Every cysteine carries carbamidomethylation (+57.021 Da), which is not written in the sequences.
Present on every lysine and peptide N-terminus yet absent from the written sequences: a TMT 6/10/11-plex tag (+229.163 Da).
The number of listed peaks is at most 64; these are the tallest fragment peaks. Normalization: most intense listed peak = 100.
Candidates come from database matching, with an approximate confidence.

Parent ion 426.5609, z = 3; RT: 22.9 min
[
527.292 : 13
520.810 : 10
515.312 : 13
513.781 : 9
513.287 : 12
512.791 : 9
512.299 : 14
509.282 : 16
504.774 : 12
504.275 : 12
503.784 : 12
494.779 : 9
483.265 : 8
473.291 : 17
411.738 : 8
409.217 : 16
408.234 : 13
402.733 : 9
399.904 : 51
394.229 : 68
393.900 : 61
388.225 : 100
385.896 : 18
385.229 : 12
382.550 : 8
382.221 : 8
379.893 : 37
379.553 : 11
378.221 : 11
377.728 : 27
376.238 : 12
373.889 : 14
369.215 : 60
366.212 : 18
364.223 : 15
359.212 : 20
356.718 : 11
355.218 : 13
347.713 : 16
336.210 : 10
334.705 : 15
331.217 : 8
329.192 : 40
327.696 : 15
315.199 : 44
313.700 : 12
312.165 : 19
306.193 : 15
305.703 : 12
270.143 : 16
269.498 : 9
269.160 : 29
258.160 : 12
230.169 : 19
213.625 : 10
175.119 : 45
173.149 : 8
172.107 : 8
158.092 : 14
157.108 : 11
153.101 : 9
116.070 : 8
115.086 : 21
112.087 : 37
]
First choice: ERRT(ph)PPGR
Match confidence: 99%
Elemental formula: C47[13C]4H90N18[15N]O17P | Monoisotopic mass: 1276.6604 Da | Mass error: +0.3 ppm | Protein's organism: Homo sapiens | Residues the ladder does not order: P6-G7
Identified fragments: Imm-R-NH3 at 112.087 | y1-H2O at 157.108 | y1-NH3 at 158.092 | y1 at 175.119 | y4++ at 213.625 | cleaved tag at 230.169 | b2++ at 258.160 | y3-NH3 at 312.165 | b3-NH3++ at 327.696 | y3 at 329.192 | a1 at 331.217 | b3++ at 336.210 | b1 at 359.212 | b4-H3PO4++ at 377.728 | p-H3PO4+++ at 393.900 | y4-H2O at 408.234 | y4-NH3 at 409.217 | y5-H3PO4 at 509.282 | b2 at 515.312

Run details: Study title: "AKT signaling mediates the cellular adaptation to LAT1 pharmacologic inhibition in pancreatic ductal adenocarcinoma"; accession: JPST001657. Source species: Homo sapiens. Cell lysates digested, labelled with tandem mass tags, phosphopeptides enriched by immobilized metal affinity chromatography (stepwise elution fractions); LC-MS/MS on a Q Exactive with MS2-based TMT quantitation. Peptides were generated by digestion with trypsin. Tandem mass spectra were obtained on Q Exactive.